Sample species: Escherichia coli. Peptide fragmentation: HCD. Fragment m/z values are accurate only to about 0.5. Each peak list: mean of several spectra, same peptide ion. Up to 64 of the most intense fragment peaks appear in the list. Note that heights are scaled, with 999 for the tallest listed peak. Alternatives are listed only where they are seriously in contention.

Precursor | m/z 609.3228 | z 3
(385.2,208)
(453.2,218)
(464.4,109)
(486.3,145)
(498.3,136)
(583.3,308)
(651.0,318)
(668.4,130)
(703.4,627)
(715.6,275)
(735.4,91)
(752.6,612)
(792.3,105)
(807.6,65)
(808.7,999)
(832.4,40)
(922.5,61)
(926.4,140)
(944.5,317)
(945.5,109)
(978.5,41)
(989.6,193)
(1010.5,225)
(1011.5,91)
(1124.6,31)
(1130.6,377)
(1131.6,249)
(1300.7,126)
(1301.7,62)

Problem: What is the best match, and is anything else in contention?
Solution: {"LPGEEGLWQIHL(+6.02)QDGK": "99%"}

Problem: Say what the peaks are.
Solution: a5 (498.3), b6 (583.3), y11^2 (651.0), a7 (668.4), y6 (703.4), y12^2 (715.6), y14^2 (808.7), y8 (944.5), y8 iso1 (945.5), b9 (1010.5), b9 iso1 (1011.5), y9 (1130.6), y9 iso1 (1131.6), y11 (1300.7), y11 iso1 (1301.7)

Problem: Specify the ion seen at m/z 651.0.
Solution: At m/z 651.0: y11^2, corresponding to the last 11 residues (GLWQIHLQDGK), charge 2+.

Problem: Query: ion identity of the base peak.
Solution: m/z 808.7 is assigned as y14^2, that is, the last 14 residues (GEEGLWQIHLQDGK), charge 2+.

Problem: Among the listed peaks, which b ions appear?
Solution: b6 and b9.